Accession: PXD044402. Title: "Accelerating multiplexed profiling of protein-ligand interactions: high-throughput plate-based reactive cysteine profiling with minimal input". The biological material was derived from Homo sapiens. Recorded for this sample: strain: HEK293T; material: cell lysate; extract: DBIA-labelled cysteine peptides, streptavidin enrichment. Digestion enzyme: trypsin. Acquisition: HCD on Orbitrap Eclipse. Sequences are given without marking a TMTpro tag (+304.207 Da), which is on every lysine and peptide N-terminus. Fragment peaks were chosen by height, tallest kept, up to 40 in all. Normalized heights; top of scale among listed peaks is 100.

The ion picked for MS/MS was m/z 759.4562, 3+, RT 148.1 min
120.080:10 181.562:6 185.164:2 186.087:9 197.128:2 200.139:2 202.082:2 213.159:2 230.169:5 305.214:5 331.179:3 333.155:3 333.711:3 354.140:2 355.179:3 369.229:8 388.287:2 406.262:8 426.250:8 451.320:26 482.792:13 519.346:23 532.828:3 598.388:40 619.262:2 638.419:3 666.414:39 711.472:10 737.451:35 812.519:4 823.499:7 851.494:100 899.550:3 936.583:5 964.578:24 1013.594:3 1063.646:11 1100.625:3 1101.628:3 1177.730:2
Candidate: TLFANIVLSGGSTLFK (0.99)
Formula: C94[13C]14H176N20[15N]4O28
Calculated mass: 2275.3437 Da
Backbone bonds with an ion: 14 of 15
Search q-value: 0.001
Protein's organism: Homo sapiens
Measured neutral mass: 2275.347 Da
Order not fixed by the main ion series: none
Peak assignments:
120.080 imm. F
185.164 int. IV-CO
186.087 int. AN
202.082 int. SGG
213.159 int. IV
305.214 tag ion
333.155 int. FAN
406.262 b1
451.320 y1
519.346 b2
598.388 y2
638.419 a3
666.414 b3
711.472 y3
737.451 b4
812.519 y4
823.499 a5
851.494 b5
899.550 y5
936.583 a6
964.578 b6
1013.594 y7
1063.646 b7
1100.625 y8
1101.628 y8 iso1